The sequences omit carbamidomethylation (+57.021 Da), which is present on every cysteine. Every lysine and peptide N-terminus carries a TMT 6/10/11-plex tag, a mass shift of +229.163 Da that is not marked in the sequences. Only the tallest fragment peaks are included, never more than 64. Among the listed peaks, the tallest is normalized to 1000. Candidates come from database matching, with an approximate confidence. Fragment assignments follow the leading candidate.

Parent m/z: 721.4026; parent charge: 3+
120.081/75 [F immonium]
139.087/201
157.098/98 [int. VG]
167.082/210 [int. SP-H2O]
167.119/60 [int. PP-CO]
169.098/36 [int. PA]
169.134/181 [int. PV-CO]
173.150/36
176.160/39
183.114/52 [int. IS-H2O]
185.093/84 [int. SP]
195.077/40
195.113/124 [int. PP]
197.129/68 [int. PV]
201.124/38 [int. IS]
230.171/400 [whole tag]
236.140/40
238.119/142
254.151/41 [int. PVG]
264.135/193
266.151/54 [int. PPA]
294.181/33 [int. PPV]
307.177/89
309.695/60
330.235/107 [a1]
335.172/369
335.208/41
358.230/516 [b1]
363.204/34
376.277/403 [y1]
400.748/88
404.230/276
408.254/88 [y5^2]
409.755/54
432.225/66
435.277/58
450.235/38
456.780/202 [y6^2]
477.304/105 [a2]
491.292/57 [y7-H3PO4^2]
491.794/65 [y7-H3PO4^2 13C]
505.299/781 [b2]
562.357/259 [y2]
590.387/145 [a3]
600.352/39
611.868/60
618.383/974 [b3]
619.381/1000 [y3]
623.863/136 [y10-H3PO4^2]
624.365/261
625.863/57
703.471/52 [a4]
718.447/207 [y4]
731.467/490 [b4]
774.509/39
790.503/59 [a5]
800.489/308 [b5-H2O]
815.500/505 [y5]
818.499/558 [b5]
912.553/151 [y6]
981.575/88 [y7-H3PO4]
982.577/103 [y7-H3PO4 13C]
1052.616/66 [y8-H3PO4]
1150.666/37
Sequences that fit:
* QFLISPPAS[Phospho]PPVGWK (99%)
Modifications: phosphorylation on S9; Chemical formula: C95[13C]8H159N20[15N]2O26P; Error: +5.4 ppm; Share of listed intensity explained: 79%; Precursor neutral mass: 2161.186 Da; Order not shown by the fragments: P6-S9

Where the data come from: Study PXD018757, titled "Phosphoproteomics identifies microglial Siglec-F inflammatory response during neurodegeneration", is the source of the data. Sample species: Mus musculus. Sample details: method: TMT labelled, phosphopeptide enrichment, LC-MS/MS. The sample was digested using trypsin. Fragmentation type: HCD.